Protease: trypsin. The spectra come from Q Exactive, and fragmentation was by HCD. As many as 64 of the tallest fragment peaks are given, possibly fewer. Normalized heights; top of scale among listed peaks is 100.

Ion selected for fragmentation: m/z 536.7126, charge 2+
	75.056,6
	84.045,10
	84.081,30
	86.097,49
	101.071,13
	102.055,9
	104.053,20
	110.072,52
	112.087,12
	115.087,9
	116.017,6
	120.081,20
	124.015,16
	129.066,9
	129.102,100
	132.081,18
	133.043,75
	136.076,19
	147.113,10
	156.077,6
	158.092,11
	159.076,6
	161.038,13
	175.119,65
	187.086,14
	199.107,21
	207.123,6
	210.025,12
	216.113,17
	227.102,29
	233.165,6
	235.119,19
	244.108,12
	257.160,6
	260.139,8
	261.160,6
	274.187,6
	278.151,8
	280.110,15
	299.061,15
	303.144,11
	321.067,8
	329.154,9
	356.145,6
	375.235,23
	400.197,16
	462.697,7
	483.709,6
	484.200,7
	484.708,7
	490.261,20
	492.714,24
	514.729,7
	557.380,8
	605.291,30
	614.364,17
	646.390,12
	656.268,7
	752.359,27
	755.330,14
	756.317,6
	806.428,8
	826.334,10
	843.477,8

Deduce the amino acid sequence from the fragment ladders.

The uncharged mass of the precursor at m/z 536.7126 (2+) is 1071.411 Da.

y-ion ladder, read starting at the C-terminus, from H2O plus a proton (19.018):
y1 175.119: +156.101 = R
y2 274.187: +99.068 = V
y3 375.235: +101.048 = T
y4 490.261: +115.026 = D
y5 605.291: +115.030 = D
y6 752.359: +147.068 = F
Interval from the last y ion to the full peptide (MH+): 320.06 = a mass that would fit C(+57.02) + C(+57.02)

These singly charged ions give only part of the sequence: [320.06]FDDTVR.

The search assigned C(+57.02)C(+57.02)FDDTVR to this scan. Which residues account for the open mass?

320.06 = C(+57.02)C(+57.02) (calculated 320.061)
The whole peptide comes to 1071.411 Da, against 1071.411 measured.

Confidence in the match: 99%
Marked peaks:
112.087  immonium R-17
120.081  immonium F
133.043  a1
158.092  y1-17
175.119  y1
257.160  y2-17
274.187  y2
303.144  y5^2+
321.067  b2
375.235  y3
490.261  y4
605.291  y5
752.359  y6